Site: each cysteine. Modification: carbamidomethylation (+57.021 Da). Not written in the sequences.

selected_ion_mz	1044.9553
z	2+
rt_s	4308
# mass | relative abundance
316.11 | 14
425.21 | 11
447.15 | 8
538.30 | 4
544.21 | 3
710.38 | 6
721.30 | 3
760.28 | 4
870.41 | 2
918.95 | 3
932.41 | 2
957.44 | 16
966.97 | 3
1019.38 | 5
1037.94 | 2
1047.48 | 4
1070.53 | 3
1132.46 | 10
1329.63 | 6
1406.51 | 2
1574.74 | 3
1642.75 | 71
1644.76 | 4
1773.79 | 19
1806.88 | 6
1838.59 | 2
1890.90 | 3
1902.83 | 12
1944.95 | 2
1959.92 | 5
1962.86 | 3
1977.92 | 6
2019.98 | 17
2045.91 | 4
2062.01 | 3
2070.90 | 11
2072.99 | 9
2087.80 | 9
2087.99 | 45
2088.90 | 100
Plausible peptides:
- DAEMPSECVLSCTALSYR	99%
Monoisotopic mass: 2087.8962 Da
Bonds covered: 11 of 17
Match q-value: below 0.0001
Protein match: Uncharacterized protein LOC109104172 isoform X3 (LOC109104172, A0A9R0BH85)
Peak labels: 316.11: b3 | 425.21: y3 | 447.15: b4 | 538.30: y4 | 544.21: b5 | 710.38: y6 | 760.28: b7 | 870.41: y7 | 957.44: y8 | 1019.38: b9 | 1070.53: y9 | 1132.46: b10 | 1329.63: y11 | 1642.75: y14 | 1773.79: y15 | 1902.83: y16 | 2088.90: precursor

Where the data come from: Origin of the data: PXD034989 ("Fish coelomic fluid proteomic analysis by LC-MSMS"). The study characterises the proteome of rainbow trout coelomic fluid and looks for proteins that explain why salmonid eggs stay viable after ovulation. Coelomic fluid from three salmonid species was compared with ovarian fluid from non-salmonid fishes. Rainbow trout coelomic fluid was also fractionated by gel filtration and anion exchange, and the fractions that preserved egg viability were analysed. Cleavage enzyme: trypsin. Acquisition instrument: timsTOF Pro.